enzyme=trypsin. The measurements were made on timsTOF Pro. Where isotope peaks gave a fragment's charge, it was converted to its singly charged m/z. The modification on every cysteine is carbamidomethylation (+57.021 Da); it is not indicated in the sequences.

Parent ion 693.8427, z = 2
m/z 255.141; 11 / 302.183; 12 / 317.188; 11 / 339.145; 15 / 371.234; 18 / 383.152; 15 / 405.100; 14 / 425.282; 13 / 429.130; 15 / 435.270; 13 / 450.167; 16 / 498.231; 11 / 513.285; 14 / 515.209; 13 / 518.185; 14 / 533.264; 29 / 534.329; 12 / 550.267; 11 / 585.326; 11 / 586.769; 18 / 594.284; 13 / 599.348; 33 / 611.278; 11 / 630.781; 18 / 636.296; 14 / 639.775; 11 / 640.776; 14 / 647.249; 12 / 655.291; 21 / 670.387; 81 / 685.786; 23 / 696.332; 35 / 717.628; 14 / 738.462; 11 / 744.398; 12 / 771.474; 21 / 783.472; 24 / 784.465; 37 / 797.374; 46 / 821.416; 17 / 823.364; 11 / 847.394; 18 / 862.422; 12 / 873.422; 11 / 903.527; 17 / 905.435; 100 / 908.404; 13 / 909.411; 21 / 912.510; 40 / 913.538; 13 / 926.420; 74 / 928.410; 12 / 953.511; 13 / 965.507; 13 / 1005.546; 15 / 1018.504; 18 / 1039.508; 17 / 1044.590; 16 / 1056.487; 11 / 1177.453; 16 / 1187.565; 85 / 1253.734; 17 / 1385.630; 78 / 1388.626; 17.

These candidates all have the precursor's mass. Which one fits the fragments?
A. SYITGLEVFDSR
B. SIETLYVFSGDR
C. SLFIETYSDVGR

C, sequence SLFIETYSDVGR. Number of matched b and y ions: 0 for A, 1 for B and 6 for C.

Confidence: 99%
Peak assignments: 533.264 [y5]; 696.332 [y6]; 797.374 [y7]; 908.404 [y8-H2O]; 909.411 [y8-NH3]; 926.420 [y8]; 1039.508 [y9]; 1056.487 [b9]